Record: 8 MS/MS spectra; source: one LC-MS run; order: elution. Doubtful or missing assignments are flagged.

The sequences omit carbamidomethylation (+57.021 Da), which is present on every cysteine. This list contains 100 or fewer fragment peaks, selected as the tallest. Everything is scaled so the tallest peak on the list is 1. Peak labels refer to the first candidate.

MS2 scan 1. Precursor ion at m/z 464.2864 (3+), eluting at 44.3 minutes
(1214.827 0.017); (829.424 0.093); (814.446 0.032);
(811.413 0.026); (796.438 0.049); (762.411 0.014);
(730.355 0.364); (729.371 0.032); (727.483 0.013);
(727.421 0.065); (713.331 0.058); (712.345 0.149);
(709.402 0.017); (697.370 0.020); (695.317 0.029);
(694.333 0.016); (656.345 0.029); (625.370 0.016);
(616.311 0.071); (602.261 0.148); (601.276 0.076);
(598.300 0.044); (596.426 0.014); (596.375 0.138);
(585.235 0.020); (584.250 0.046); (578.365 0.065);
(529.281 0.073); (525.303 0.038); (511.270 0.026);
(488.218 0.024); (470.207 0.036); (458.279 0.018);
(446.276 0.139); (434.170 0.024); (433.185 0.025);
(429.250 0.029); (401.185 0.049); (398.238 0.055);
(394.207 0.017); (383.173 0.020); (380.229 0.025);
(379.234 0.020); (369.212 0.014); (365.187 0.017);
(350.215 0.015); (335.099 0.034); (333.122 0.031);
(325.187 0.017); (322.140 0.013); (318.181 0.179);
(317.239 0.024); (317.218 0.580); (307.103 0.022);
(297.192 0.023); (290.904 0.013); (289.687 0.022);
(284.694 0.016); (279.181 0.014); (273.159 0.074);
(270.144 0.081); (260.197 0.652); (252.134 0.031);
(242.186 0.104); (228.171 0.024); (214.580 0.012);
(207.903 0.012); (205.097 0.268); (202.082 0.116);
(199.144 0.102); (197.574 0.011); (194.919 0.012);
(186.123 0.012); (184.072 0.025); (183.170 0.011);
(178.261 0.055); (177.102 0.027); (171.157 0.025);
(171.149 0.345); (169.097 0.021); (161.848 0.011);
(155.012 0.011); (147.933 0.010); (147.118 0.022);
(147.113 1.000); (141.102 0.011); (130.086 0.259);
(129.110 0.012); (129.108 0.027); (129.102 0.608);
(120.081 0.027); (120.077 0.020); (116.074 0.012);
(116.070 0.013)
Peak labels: none made
Candidate: none found

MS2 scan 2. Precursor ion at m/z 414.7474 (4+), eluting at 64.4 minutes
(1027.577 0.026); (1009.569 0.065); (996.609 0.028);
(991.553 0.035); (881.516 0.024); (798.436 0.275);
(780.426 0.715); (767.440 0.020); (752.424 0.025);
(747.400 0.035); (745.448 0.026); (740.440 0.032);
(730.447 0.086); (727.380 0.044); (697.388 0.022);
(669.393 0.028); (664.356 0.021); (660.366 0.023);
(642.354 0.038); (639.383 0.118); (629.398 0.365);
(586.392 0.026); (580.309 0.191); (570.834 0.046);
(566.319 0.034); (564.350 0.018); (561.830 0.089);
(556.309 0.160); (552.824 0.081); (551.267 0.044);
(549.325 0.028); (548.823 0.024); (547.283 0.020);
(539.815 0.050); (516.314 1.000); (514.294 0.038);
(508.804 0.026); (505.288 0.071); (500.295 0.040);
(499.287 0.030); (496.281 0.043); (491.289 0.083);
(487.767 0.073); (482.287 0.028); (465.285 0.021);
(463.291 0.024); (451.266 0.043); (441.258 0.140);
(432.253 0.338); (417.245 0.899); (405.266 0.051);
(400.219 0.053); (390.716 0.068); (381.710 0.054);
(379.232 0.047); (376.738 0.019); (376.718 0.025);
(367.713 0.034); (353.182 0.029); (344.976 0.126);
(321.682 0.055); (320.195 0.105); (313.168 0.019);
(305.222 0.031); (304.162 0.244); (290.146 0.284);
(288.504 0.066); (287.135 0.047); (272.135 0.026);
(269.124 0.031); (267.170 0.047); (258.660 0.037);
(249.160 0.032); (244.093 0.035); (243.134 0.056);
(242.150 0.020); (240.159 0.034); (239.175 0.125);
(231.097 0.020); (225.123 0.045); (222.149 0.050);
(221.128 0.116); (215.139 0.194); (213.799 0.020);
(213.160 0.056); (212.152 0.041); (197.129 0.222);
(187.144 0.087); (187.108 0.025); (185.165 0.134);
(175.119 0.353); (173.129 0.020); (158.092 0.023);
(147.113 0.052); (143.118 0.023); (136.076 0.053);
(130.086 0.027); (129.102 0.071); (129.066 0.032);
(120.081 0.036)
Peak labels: none made
Candidate: unidentified

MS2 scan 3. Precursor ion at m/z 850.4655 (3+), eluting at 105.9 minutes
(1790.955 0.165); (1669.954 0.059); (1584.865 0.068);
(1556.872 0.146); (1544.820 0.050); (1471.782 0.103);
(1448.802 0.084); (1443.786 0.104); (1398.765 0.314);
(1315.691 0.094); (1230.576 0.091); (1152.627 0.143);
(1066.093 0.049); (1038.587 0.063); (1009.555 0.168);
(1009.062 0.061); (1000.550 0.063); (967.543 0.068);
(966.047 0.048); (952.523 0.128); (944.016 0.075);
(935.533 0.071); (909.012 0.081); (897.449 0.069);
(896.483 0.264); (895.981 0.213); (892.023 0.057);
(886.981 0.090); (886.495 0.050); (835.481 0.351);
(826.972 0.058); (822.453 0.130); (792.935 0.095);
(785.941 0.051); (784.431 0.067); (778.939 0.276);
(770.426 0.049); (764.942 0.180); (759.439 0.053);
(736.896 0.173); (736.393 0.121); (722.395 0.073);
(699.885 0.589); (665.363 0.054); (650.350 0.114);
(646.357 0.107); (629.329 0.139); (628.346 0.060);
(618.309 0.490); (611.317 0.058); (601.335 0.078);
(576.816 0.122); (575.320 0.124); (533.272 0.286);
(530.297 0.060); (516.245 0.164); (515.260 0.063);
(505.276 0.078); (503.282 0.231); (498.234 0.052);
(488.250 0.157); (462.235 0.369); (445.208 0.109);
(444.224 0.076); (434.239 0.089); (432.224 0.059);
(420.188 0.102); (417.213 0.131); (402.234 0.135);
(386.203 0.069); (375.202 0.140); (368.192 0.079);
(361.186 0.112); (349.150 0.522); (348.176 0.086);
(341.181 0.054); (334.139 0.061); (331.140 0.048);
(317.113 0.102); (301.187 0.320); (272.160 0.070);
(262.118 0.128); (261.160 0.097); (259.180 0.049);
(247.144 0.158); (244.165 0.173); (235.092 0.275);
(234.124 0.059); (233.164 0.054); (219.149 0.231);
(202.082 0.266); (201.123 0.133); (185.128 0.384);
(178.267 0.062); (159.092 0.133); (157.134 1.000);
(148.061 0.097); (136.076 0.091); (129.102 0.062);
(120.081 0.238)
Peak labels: none made
Candidate: no reliable match

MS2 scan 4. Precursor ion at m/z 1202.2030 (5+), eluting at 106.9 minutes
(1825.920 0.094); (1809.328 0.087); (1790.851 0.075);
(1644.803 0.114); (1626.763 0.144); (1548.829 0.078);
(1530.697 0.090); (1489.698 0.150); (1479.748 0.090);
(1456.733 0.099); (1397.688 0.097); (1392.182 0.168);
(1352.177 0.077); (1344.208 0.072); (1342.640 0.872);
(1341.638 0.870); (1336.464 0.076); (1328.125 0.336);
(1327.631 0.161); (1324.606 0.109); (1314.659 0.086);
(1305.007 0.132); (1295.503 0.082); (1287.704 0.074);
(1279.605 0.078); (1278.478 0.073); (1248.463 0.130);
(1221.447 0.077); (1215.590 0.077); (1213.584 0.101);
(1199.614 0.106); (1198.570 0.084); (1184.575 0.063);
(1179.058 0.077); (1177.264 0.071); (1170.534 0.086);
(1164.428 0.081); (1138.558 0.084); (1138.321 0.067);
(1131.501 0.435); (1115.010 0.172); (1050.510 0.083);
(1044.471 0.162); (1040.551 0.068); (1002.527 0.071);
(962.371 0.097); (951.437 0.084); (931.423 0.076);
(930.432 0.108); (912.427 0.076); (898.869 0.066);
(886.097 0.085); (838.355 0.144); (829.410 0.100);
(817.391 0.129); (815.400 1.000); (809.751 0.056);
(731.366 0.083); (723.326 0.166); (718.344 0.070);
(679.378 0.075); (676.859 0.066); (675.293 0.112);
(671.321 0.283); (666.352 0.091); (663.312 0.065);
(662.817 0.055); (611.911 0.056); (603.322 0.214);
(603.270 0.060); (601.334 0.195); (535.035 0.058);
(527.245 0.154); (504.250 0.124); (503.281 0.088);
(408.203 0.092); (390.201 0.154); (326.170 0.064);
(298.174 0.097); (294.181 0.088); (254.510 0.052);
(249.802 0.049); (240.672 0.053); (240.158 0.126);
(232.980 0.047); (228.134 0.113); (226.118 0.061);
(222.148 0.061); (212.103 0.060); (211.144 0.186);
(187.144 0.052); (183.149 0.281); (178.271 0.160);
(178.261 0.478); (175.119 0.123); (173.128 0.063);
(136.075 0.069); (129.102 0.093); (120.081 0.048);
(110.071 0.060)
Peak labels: none made
Candidate: unassigned

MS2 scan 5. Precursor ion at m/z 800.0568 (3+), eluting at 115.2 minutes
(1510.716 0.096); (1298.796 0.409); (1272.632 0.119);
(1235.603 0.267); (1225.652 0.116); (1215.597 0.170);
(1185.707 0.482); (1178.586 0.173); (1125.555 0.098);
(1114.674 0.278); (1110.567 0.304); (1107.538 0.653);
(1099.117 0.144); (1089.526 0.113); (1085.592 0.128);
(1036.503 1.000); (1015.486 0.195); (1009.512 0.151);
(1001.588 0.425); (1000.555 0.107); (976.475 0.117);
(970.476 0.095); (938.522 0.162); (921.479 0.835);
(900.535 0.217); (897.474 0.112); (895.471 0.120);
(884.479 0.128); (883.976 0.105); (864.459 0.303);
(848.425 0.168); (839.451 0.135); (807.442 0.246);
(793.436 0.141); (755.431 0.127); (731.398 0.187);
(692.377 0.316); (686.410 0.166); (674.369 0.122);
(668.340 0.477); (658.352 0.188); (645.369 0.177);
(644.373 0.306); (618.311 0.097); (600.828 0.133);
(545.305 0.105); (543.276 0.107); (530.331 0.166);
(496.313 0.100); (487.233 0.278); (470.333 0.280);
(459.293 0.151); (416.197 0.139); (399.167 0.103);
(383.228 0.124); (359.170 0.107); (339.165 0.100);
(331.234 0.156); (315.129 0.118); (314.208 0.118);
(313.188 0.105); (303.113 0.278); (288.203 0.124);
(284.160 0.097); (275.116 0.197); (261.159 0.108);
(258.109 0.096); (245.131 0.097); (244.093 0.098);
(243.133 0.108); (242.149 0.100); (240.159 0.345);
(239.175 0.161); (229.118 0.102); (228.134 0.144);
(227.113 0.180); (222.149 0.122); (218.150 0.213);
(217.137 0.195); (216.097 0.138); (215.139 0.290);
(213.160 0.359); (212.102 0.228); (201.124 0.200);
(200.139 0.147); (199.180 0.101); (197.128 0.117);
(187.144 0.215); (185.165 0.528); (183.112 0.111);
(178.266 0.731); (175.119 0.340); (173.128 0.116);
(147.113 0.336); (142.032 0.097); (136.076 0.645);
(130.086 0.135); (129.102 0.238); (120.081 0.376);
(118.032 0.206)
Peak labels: 147.113 (y1), 668.340 (y5), 895.471 (y7), 1009.512 (y8), 1110.567 (y9), 245.131 (b2), 848.425 (b7), 1125.555 (b9), 129.102 (y1-H2O), 130.086 (y1-NH3), 1107.538 (b9-H2O), 217.137 (a2), 120.081 (Imm-F), 136.076 (Imm-Y)
Candidate: MLQTFNLNYYTNNLPNFYK
Conf.: strong
Modified residues: none
Chemical formula: C112H160N26O31S
Cleavages seen: 8 of 18
Protein match: Protein ECM30 (ECM30, Q06673)

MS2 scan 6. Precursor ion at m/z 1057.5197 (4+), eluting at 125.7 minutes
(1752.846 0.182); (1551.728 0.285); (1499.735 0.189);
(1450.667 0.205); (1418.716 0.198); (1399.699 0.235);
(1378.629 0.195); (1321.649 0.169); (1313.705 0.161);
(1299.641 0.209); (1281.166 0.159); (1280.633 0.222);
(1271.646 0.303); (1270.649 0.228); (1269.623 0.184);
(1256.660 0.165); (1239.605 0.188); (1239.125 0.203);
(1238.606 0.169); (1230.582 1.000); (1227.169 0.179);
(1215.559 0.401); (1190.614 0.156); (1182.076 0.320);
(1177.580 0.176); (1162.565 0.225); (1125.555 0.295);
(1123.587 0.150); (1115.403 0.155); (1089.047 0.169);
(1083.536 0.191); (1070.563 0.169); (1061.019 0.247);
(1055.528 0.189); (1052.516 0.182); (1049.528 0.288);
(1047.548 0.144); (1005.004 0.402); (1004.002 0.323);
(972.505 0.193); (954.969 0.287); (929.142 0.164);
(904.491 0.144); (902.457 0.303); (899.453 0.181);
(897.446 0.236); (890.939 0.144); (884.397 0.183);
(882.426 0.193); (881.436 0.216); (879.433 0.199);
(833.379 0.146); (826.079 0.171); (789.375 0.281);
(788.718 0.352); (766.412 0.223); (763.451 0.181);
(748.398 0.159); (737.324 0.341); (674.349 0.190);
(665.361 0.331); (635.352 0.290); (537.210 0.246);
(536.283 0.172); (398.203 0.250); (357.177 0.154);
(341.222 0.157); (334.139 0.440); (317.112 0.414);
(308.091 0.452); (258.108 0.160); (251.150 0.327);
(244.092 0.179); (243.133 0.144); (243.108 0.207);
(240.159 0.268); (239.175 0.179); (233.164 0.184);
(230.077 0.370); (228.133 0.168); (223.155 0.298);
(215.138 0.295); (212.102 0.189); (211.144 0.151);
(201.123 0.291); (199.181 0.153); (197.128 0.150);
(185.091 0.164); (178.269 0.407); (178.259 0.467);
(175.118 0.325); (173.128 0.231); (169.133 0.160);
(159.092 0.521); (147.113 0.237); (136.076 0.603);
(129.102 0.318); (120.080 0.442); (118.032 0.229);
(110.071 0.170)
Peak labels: 147.113 (y1), 674.349 (y6), 789.375 (y7), 902.457 (y8), 1049.528 (y9), 1177.580 (y10), 230.077 (b2), 1299.641 (b11), 129.102 (y1-H2O), 1271.646 (a11), 110.071 (Imm-H), 120.080 (Imm-F), 136.076 (Imm-Y)
Candidate: DNVPVVYHDFLVAETGVDIPM(ox)HELTLEQFLDLNNADK
Conf.: weak

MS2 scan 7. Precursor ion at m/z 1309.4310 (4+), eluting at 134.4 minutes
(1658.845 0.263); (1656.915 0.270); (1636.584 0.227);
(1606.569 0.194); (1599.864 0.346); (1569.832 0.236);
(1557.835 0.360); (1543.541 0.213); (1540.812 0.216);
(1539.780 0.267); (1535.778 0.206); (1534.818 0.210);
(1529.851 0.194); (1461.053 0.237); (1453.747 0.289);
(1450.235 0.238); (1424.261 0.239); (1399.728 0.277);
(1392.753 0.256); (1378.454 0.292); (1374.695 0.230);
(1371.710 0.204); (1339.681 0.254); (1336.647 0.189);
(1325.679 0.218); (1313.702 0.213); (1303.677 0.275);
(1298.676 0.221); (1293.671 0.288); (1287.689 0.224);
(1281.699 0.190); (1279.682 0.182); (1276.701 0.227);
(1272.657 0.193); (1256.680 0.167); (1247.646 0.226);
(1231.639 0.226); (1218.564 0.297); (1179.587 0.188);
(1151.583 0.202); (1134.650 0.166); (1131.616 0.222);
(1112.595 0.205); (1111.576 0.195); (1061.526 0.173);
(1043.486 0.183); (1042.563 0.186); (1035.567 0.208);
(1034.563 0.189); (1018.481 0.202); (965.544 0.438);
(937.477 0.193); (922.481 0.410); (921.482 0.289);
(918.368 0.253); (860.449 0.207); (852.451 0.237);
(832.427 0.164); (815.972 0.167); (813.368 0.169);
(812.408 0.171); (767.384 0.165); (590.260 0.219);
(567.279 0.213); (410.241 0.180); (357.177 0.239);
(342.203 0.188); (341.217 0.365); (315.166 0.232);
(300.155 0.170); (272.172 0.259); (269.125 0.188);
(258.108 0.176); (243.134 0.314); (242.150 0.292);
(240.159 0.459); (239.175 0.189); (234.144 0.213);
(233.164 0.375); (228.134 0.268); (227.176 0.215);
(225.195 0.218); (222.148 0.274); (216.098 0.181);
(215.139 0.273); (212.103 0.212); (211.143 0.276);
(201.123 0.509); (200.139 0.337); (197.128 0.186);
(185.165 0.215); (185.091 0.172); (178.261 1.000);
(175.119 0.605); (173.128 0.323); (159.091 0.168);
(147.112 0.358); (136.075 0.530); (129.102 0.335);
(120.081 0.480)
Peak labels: none made
Candidate: not identified

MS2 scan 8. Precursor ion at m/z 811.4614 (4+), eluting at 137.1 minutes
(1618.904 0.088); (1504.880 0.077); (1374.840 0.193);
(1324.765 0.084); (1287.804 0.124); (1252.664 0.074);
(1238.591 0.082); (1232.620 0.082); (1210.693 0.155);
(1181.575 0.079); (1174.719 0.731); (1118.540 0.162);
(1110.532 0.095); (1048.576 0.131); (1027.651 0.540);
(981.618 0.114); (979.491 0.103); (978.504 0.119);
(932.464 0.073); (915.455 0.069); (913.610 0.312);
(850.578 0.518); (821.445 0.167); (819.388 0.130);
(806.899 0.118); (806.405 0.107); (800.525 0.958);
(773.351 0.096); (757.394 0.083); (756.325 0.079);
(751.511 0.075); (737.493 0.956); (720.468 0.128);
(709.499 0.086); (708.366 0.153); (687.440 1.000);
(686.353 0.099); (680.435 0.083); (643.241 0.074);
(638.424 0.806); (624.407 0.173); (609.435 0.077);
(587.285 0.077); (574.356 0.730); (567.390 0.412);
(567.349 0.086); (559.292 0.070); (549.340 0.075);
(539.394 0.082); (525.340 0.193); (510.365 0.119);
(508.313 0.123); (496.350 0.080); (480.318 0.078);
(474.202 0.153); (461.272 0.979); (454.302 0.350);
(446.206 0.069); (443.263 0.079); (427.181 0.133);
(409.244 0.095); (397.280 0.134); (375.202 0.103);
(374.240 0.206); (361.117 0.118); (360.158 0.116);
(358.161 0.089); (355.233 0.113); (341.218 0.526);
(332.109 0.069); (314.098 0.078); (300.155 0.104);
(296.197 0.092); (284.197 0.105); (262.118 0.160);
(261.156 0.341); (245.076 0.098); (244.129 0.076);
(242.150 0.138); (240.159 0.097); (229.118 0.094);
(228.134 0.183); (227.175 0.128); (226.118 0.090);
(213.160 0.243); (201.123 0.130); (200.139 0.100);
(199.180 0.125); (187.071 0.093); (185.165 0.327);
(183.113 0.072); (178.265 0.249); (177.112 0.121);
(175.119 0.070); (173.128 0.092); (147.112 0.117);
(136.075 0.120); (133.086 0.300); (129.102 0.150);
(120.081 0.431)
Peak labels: 147.112 (y1), 261.156 (y3), 409.244 (y8²⁺), 227.175 (b2), 567.390 (b5), 638.424 (b6), 751.511 (b7), 129.102 (y1-H2O), 244.129 (y3-NH3), 199.180 (a2), 539.394 (a5)
Candidate: IIIQVALNDITHVVELLPESIDVLDKTGGK
Conf.: weak
Probably co-isolated: VLQLLAVIMDNIGEIDESLFNLLILSLNK, charge 4, m/z 810.96; its peaks: 213.160 (b2), 341.218 (b3), 374.240 (y3), 454.302 (b4), 461.272 (y4), 574.356 (y5), 687.440 (y6), 737.493 (b7), 800.525 (y7), 850.578 (b8), 913.610 (y8), 981.618 (b9), 1027.651 (y9), 1174.719 (y10), 1210.693 (b11), 1287.804 (y11), 1374.840 (y12), 1618.904 (y14)

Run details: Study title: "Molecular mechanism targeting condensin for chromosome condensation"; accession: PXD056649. Derived from Saccharomyces cerevisiae. Conditions of this sample: material: recombinant full-length Sgo1 with condensin holo-complex; treatment: BS3 crosslinking; extract: gel band, GluC then trypsin digest. The proteins underwent trypsin digestion. Acquisition instrument: Orbitrap Fusion Lumos.